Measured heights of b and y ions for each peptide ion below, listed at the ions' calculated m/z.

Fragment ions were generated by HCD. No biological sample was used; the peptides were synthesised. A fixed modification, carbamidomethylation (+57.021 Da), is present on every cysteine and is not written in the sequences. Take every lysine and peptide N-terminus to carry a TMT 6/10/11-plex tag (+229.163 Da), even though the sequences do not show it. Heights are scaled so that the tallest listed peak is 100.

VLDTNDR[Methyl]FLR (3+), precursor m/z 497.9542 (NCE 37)
175.1190 60 = y(1)
288.2030 12 = y(2)
303.1977 53 = y(4)^2
329.2386 31 = b(1)
360.7112 4 = y(5)^2
417.7327 3 = y(6)^2
435.2714 26 = y(3)
442.3227 21 = b(2)
468.2565 100 = y(7)^2
525.7700 4 = y(8)^2
529.2956 13 = b(7)^2
557.3496 67 = b(3)
582.3120 12 = y(9)^2
602.8298 8 = b(8)^2
605.3882 3 = y(4)
658.3973 8 = b(4)
659.3718 12 = b(9)^2
772.4402 3 = b(5)
887.4672 8 = b(6)

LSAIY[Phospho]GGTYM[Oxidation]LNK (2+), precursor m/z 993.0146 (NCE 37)
343.2543 95 = b(1)
376.2757 61 = y(1)
430.2863 79 = b(2)
490.3187 53 = y(2)
501.3234 100 = b(3)
603.4027 35 = y(3)
614.4075 69 = b(4)
750.4381 5 = y(4)
857.4371 23 = b(5)
913.5015 5 = y(5)
914.4586 9 = b(6)
971.4800 10 = b(7)
1071.5706 2 = y(7)
1072.5277 7 = b(8)
1128.5920 6 = y(8)
1235.5911 6 = b(9)

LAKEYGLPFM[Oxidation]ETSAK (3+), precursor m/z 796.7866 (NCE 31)
343.2543 6 = b(1)
376.2757 15 = y(1)
386.2783 4 = b(3)^2
414.2914 3 = b(2)
447.3128 16 = y(2)
450.7996 14 = b(4)^2
456.2389 3 = y(6)^2
529.7731 2 = y(7)^2
532.3312 12 = b(5)^2
534.3448 26 = y(3)
560.8420 36 = b(6)^2
578.2995 34 = y(8)^2
617.3840 100 = b(7)^2
634.8416 2 = y(9)^2
635.3926 28 = y(4)
665.9104 10 = b(8)^2
739.4446 24 = b(9)^2
764.4351 26 = y(5)
771.5493 2 = b(3)
812.9623 9 = b(10)^2
877.4836 10 = b(11)^2
900.5919 4 = b(4)
911.4705 10 = y(6)
928.0074 5 = b(12)^2
971.5234 2 = b(13)^2
1007.0420 2 = b(14)^2
1023.5527 5 = y(14)^2
1058.5389 5 = y(7)
1063.6552 4 = b(5)
1120.6766 16 = b(6)
1155.5917 23 = y(8)
1233.7607 44 = b(7)
1325.6973 2 = y(10)
1477.8820 2 = b(9)
1488.7606 1 = y(11)

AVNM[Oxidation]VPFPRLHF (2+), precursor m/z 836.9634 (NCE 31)
166.0863 5 = y(1)
301.2073 65 = b(1)
303.1452 21 = y(2)
400.2757 57 = b(2)
416.2292 7 = y(3)
514.3187 28 = b(3)
572.3303 7 = y(4)
629.3524 19 = b(9)^2
661.3541 26 = b(4)
669.3831 26 = y(5)
685.8944 8 = b(10)^2
754.4239 100 = b(11)^2
760.4225 40 = b(5)
816.4515 12 = y(6)
913.5043 97 = y(7)
1004.5436 12 = b(7)
1012.5727 19 = y(8)
1273.6510 17 = y(10)
1372.7195 10 = y(11)

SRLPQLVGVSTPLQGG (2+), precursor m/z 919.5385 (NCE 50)
133.0608 27 = y(2)
261.1194 15 = y(3)
317.2022 31 = b(1)
471.2562 7 = y(5)
473.3033 100 = b(2)
540.8400 83 = b(8)^2
586.3874 14 = b(3)
590.3742 17 = b(9)^2
633.8902 5 = b(10)^2
683.4402 25 = b(4)
811.4988 41 = b(5)
924.5828 15 = b(6)
1023.6512 7 = b(7)
1080.6727 22 = b(8)

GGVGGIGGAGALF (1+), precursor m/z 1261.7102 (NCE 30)
287.1917 11 = b(1)
344.2131 14 = b(2)
443.2816 39 = b(3)
500.3030 26 = b(4)
557.3245 62 = b(5)
670.4086 76 = b(6)
727.4300 44 = b(7)
784.4515 37 = b(8)
855.4886 65 = b(9)
912.5101 46 = b(10)
983.5472 100 = b(11)
1096.6312 69 = b(12)